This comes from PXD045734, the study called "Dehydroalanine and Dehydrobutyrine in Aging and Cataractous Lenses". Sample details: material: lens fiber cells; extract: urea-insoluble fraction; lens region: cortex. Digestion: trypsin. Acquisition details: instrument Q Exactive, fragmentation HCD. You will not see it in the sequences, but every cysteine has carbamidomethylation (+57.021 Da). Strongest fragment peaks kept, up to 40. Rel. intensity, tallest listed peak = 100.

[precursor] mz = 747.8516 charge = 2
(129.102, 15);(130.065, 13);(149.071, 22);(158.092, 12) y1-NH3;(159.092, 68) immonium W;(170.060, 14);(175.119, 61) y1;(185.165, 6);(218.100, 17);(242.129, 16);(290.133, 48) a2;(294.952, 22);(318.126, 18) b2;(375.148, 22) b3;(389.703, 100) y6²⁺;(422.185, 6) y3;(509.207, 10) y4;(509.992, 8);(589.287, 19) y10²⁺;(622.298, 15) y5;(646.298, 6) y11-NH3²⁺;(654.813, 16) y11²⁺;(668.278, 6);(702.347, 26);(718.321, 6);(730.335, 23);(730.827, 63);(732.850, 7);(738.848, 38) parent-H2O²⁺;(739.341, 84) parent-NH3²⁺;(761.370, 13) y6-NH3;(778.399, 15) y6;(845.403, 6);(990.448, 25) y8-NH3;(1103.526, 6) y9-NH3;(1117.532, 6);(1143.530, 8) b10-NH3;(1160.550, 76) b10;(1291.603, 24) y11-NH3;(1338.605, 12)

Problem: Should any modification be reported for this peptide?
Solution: No, none.

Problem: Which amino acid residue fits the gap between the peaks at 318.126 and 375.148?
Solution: Peak-to-peak difference 57.022; matches glycine (G), residue mass 57.021.

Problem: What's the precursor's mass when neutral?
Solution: 1493.689 Da, obtained as 2 × (m/z − 1.00728).

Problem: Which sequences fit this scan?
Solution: WMGLNDRLSSCR
Confidence: near certain
Could also be: none in contention

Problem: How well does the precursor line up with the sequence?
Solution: A theoretical m/z of 747.8507 puts the error at +1.3 ppm.

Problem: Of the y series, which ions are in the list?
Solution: y1, y3, y4, y5, y6, y10 and y11.